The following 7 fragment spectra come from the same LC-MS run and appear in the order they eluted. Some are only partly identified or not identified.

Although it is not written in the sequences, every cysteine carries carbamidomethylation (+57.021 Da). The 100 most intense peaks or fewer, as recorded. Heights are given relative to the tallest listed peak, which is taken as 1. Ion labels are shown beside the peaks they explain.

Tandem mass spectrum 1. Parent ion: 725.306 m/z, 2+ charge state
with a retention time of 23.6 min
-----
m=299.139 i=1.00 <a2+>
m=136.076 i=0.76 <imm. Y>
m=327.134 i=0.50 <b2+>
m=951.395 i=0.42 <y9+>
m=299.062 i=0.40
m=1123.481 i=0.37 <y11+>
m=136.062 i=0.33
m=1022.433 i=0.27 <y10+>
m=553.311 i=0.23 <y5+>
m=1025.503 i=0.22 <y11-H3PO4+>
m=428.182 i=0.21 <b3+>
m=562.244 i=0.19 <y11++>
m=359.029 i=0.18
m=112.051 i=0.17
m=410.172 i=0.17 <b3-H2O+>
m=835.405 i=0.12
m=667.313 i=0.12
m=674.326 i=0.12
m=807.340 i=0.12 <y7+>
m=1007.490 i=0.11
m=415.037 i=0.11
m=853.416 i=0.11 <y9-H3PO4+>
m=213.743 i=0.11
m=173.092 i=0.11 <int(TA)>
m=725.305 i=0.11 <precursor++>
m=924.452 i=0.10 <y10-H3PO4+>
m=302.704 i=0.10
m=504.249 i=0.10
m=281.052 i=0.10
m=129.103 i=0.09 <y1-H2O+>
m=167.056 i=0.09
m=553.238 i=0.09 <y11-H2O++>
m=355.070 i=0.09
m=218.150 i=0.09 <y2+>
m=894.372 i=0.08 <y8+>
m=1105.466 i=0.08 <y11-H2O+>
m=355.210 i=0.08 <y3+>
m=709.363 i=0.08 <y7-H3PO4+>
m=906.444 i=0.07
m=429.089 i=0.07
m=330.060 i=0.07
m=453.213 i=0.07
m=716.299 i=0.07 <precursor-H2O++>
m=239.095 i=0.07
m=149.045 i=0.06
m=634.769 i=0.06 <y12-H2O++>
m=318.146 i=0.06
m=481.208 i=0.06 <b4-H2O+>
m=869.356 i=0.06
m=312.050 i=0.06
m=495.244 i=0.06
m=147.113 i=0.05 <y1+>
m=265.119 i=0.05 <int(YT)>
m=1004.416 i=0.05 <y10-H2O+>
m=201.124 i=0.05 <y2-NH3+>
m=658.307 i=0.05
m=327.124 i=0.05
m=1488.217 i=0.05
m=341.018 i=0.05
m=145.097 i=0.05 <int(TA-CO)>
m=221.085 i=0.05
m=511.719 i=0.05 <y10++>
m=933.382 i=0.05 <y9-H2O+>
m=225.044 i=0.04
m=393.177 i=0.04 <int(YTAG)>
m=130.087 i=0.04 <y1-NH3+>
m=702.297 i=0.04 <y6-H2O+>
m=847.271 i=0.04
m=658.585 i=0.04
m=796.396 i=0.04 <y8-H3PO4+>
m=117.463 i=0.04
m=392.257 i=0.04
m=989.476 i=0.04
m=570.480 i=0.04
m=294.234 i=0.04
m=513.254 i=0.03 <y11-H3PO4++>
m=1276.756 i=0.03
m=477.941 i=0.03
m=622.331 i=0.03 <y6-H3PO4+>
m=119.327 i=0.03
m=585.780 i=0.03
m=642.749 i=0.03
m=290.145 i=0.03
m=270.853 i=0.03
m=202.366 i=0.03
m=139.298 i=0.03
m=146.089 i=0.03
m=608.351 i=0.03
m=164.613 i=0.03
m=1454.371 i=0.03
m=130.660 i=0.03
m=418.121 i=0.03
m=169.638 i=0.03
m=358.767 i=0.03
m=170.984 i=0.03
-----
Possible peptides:
1. YYTAGSSS[Phospho]PTHAK: 0.90
2. YYTAGSS[Phospho]SPTHAK: 0.05

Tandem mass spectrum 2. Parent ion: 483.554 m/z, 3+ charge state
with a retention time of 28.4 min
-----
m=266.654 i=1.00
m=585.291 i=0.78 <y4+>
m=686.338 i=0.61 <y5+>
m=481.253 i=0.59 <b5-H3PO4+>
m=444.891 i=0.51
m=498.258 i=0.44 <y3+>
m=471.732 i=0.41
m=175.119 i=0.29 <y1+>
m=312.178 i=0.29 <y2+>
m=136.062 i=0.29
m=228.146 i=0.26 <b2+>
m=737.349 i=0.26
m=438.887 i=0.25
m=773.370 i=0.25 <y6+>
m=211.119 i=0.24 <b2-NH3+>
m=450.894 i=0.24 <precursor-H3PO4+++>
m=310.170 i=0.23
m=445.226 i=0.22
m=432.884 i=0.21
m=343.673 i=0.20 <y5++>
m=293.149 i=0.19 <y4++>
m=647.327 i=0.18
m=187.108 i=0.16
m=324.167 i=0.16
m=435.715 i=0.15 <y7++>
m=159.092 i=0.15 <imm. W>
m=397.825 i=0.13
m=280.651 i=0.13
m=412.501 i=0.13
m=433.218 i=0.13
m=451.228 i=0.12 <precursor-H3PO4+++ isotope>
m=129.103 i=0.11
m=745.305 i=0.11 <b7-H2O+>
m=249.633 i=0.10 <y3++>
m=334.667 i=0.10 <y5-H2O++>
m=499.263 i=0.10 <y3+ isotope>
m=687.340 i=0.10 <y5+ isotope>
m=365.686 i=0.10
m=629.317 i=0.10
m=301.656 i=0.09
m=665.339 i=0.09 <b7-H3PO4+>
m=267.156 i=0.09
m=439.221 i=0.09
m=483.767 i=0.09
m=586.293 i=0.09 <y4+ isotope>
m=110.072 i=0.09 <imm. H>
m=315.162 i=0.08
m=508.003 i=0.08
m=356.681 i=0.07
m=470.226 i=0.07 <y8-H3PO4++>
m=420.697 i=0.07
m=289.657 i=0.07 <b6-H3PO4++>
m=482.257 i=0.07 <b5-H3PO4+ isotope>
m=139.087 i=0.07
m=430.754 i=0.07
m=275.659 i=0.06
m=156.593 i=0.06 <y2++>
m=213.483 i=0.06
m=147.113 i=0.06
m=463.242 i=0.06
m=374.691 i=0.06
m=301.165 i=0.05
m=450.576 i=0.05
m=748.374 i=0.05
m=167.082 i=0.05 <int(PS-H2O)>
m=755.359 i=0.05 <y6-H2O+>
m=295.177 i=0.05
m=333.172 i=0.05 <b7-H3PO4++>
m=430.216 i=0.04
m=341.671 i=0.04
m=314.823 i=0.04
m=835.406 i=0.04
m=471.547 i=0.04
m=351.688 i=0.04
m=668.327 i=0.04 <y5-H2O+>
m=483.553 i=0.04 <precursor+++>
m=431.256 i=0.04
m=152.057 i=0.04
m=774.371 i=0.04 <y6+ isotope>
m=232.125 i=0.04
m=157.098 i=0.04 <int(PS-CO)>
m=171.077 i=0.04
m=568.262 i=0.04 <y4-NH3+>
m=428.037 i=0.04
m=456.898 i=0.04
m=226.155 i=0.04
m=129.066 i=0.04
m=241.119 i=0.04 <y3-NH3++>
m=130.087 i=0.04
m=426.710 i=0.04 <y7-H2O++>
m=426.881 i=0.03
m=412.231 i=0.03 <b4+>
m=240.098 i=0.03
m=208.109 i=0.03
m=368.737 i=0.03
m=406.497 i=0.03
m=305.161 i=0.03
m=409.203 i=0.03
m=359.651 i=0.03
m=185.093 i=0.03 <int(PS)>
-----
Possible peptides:
1. ARPSS[Phospho]PSTSWHR: 0.99

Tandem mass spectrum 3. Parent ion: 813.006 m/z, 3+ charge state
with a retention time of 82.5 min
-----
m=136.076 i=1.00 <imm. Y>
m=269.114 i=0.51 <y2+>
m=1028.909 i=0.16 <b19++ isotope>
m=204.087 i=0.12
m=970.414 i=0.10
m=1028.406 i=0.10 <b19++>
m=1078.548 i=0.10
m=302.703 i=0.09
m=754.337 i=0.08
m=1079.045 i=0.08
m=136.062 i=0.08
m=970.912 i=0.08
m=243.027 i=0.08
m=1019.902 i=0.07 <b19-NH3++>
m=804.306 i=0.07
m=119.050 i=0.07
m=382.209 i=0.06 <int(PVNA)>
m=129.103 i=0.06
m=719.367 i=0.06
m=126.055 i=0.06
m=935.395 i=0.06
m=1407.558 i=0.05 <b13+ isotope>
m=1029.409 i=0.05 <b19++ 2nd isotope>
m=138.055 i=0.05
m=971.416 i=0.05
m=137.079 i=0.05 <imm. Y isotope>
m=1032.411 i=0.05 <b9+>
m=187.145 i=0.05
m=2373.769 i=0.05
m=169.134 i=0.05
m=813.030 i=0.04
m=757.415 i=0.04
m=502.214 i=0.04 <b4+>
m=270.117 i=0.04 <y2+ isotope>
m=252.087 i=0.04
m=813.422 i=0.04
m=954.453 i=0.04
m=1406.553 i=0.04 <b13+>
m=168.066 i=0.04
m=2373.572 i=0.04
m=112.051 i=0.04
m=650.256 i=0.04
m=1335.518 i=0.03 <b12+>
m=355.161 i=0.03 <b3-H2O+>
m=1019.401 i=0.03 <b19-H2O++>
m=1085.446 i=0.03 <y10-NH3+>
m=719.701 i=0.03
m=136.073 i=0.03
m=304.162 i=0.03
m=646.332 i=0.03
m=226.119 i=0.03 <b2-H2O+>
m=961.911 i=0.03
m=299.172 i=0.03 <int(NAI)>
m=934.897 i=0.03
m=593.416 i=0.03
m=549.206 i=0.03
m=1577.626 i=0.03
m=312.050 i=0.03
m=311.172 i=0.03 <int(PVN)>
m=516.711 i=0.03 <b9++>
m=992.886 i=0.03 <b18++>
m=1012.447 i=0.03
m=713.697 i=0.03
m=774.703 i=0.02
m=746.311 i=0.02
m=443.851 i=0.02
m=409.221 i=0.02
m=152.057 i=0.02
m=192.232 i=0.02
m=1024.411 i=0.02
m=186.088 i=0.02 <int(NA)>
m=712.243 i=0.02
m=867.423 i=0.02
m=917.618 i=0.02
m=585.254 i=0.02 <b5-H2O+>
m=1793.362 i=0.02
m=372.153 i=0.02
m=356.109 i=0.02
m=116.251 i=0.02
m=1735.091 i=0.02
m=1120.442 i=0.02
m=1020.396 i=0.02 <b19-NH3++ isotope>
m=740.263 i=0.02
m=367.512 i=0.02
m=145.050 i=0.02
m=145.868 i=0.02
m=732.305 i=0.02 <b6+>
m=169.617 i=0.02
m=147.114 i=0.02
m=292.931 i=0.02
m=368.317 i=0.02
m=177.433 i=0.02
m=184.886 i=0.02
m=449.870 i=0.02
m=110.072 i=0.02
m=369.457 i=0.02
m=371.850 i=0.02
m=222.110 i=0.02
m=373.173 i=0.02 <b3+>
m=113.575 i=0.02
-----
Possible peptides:
1. DKEETEGNESSEATS[Phospho]PVNAIYS: 0.80
2. DKEETEGNESSEAT[Phospho]SPVNAIYS: 0.10

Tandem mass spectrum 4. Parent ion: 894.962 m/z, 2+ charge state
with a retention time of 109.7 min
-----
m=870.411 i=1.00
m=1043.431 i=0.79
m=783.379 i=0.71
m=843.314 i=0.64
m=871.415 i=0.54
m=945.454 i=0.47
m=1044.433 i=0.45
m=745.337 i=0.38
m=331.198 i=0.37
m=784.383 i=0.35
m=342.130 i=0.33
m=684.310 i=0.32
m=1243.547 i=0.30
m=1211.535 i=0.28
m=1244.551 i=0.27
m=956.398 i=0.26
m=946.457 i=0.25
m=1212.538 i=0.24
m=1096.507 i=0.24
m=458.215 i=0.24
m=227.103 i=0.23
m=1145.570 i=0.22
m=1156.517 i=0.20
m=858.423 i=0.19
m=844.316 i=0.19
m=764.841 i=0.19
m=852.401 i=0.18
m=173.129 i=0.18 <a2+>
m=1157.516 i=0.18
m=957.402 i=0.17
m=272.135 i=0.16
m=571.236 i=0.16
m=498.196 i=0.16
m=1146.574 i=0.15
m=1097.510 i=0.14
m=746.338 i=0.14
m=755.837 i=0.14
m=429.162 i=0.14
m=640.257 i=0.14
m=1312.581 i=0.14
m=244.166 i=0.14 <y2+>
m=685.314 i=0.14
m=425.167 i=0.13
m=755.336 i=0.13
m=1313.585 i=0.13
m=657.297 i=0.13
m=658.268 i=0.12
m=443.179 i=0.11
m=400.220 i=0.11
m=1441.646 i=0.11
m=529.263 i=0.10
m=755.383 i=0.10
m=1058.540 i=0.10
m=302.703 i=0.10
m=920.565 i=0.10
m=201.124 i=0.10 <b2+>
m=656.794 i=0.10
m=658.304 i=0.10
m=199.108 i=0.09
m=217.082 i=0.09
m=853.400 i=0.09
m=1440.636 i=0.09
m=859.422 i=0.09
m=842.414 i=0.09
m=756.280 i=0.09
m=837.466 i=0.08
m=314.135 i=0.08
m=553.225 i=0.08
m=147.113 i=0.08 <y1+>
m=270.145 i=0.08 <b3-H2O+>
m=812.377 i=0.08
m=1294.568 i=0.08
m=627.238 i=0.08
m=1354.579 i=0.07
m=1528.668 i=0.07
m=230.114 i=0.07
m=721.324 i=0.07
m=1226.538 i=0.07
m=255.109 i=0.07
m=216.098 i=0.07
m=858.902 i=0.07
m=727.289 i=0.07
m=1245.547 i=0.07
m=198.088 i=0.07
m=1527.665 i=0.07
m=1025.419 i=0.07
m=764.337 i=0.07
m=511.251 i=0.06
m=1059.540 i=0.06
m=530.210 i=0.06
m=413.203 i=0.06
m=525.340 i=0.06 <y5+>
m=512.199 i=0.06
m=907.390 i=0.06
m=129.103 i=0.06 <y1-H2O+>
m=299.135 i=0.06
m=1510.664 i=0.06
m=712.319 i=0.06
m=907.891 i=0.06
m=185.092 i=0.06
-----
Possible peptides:
1. LSSGGSITS[Phospho]PPLSPALPK: 0.30
2. LSSGGSIT[Phospho]SPPLSPALPK: 0.10
3. something else: 0.60

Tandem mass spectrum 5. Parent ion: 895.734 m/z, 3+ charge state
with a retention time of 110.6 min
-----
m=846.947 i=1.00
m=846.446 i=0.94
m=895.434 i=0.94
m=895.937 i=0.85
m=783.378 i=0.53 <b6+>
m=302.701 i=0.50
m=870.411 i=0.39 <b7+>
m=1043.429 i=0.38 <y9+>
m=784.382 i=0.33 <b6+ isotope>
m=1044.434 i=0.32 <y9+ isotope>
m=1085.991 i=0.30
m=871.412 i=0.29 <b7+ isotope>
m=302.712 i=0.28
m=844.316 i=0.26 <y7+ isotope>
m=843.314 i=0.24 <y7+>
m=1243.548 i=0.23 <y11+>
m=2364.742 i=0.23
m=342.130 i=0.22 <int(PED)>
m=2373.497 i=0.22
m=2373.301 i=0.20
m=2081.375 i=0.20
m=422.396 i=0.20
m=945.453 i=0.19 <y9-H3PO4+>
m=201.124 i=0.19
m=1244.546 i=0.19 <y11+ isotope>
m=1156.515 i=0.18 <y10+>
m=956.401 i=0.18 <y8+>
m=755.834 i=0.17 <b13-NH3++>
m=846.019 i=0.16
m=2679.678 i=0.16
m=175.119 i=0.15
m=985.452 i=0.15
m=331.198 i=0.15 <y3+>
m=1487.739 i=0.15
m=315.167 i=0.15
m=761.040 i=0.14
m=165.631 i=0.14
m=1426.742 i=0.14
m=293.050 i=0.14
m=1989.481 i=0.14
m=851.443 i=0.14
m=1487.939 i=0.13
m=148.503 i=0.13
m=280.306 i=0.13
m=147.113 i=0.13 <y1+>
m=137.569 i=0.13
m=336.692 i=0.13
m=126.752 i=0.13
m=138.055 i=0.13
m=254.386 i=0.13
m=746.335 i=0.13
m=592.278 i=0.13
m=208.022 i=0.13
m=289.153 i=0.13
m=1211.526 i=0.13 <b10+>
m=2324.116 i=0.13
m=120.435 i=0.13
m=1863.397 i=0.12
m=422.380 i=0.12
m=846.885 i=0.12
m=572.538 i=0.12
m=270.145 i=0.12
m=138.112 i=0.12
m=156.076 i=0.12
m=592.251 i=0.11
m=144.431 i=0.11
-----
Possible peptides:
1. DRWPEVSPEDTQSLSLSEES[Phospho]PSK via the M+2 peak: 0.85
2. DRWPEVSPEDTQSLSLS[Phospho]EESPSK via the M+2 peak: 0.05

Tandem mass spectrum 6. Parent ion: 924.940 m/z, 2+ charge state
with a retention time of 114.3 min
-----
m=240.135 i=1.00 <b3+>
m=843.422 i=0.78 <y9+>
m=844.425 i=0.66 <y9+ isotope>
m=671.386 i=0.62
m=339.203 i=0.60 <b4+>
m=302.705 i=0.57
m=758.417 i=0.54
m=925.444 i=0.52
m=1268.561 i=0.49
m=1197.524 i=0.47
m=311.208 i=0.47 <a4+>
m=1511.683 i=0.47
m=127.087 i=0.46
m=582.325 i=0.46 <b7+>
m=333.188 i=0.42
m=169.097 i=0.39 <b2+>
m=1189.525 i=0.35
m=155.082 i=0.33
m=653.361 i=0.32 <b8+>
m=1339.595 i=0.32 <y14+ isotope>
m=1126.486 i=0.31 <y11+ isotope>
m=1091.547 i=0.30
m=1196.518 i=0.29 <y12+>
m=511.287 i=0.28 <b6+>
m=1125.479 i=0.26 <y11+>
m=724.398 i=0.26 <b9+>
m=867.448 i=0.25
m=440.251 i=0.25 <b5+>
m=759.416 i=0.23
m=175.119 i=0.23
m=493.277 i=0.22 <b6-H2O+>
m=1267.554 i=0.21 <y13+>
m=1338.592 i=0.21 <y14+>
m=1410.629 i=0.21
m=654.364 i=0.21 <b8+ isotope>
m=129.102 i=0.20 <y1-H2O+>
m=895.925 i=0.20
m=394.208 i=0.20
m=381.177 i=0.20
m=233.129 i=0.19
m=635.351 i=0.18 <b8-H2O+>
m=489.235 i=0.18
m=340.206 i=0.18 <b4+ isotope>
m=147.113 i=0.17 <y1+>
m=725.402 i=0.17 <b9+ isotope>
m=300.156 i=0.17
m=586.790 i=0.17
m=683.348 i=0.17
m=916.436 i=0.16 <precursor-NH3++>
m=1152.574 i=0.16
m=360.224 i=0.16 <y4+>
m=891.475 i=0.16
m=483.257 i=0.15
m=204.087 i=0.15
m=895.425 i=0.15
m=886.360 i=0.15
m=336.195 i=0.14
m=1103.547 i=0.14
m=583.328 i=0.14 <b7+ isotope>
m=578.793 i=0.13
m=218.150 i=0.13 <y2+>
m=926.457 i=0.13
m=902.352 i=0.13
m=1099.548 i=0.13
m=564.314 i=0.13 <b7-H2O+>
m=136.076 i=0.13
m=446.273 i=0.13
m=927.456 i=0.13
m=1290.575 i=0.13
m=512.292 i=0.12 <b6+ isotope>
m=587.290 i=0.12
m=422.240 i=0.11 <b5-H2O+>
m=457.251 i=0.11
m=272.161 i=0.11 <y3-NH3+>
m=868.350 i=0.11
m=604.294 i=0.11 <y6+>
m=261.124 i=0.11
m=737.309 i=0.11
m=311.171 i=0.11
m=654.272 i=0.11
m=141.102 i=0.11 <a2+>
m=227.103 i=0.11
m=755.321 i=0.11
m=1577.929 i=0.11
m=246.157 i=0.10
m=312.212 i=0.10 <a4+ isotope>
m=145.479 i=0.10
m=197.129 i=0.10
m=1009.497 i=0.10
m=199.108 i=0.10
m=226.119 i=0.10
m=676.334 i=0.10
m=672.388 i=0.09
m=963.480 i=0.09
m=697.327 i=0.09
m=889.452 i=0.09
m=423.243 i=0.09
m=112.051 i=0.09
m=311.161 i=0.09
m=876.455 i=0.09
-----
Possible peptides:
1. PAAVTAAAATT[Phospho]PAAEDAAAK: 0.80
2. PAAVTAAAAT[Phospho]TPAAEDAAAK: 0.20

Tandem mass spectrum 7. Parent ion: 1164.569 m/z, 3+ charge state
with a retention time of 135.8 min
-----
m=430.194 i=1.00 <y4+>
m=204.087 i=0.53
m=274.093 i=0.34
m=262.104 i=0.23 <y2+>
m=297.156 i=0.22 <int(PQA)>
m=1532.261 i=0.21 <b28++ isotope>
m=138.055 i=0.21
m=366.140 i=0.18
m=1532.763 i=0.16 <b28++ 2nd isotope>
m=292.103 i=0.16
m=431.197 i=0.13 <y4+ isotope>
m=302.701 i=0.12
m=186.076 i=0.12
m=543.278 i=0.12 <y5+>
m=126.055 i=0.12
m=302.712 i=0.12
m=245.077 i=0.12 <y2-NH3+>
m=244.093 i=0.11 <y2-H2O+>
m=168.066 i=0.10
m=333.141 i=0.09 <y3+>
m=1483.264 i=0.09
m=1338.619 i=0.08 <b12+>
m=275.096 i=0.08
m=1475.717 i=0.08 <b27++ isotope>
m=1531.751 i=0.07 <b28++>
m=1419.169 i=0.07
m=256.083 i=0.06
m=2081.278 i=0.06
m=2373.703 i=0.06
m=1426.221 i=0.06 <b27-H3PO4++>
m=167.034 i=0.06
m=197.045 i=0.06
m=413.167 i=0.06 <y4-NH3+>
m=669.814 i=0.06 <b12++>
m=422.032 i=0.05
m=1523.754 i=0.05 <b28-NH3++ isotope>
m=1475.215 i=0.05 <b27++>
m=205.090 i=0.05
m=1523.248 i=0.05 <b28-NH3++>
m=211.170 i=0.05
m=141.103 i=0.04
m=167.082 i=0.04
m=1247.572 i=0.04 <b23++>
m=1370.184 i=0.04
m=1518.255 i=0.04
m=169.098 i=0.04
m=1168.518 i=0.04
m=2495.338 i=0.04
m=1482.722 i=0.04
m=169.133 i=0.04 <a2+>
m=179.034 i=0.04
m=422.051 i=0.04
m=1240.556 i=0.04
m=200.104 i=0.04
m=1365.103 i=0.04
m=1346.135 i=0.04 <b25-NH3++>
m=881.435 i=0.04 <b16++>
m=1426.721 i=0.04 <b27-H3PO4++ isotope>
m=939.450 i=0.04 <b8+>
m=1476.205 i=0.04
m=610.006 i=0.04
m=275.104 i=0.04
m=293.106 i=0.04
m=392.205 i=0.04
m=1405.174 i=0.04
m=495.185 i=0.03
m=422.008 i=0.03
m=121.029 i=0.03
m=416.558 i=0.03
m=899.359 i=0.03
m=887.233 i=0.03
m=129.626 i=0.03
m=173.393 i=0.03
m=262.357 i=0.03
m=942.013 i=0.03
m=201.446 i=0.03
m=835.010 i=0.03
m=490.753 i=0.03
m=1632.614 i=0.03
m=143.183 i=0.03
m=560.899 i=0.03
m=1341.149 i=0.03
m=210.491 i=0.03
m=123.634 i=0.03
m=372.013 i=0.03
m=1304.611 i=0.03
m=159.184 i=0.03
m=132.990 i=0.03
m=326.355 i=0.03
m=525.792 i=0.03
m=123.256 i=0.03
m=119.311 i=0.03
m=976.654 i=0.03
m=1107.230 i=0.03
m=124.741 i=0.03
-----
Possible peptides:
1. VPPPRS[Phospho]PQAQEAPVNIDEGLTGCTIQLLPAQD: 0.90

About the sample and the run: This sample is of Homo sapiens origin. Conditions of this sample: material: brain tissue, hippocampal formation; clinical group: Alzheimer's disease (Braak stage III-IV); extract: Fe(III)-IMAC phosphopeptide enrichment. The digestion used trypsin. Mass spectrometer Q Exactive HF, fragmentation HCD.